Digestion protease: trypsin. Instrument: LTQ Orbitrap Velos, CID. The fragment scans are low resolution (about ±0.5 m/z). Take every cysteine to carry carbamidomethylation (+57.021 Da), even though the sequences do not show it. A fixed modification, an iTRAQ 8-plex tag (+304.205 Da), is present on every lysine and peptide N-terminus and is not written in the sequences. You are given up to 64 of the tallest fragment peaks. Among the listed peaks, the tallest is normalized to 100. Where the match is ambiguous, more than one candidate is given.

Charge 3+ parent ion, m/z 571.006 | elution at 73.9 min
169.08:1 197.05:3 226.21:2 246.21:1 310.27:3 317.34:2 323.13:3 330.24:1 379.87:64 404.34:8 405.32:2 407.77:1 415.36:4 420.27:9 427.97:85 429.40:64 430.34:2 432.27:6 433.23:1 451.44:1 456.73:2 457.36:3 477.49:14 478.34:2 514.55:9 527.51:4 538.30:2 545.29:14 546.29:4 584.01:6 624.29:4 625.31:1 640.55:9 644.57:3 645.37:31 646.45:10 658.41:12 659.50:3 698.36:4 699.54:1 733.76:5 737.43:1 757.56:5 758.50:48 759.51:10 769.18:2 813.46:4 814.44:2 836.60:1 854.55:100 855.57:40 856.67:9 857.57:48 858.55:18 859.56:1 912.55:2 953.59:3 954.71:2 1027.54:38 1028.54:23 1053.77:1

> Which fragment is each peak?
246.21  y2+
317.34  y3+
432.27  y4+
545.29  y5+
658.41  y6+
757.56  y7+
854.55  y8+
427.97  y8++
953.59  y9+
477.49  y9++
420.27  b1+
645.37  b3+
758.50  b4+
857.57  b5+
429.40  b5++
584.01  b8++
640.55  b9++
433.23  y4+ isotope
546.29  y5+ isotope
659.50  y6+ isotope
759.51  b4+ isotope
855.57  y8+ isotope
858.55  b5+ isotope

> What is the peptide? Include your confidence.
DPQLVPVLIDAAR
How sure: 99%

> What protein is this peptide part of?
Sterol-4-alpha-carboxylate 3-dehydrogenase, decarboxylating (Nsdhl, Q5PPL3, Rattus norvegicus), residues 197 to 209.

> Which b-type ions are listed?
b1, b3, b4, b5, b8 and b9.